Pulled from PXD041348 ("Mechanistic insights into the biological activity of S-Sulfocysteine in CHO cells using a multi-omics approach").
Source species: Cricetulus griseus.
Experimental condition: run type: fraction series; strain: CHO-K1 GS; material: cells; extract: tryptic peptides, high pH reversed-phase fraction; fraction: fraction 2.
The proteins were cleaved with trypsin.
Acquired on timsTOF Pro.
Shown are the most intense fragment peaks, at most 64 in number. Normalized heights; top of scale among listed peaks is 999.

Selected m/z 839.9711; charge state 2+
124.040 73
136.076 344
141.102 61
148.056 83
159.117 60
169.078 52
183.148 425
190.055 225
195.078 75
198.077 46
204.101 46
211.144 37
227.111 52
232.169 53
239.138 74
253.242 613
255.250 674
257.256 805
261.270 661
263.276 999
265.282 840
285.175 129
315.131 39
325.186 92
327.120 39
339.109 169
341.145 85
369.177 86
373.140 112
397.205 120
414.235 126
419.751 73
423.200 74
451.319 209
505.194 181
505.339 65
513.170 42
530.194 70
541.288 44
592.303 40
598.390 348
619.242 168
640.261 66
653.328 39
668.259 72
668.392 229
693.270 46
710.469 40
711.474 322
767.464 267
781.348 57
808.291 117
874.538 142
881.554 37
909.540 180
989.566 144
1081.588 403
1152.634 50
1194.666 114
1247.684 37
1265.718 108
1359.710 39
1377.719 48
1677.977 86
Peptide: [+304.2071]-LSYVAAGDLAPINA
Confidence in the match: secure
Formula: C70[13C]7H124N16[15N]2O23
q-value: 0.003
Source protein: Ubiquitin-like modifier-activating enzyme 1 (Uba1, G3IBG3)
Organism: Cricetulus griseus
Residues whose order the peaks leave open: L1-S2, G7-D8, P11-I12, N13-A14
Identified fragments:
1081.59: b8
136.08: immonium Y
767.46: b4
668.39: b3
909.54: b6
414.24: y4
397.21: y4-NH3
1194.67: b9
1265.72: b10
505.34: b2
204.10: y2
1247.68: b10-H2O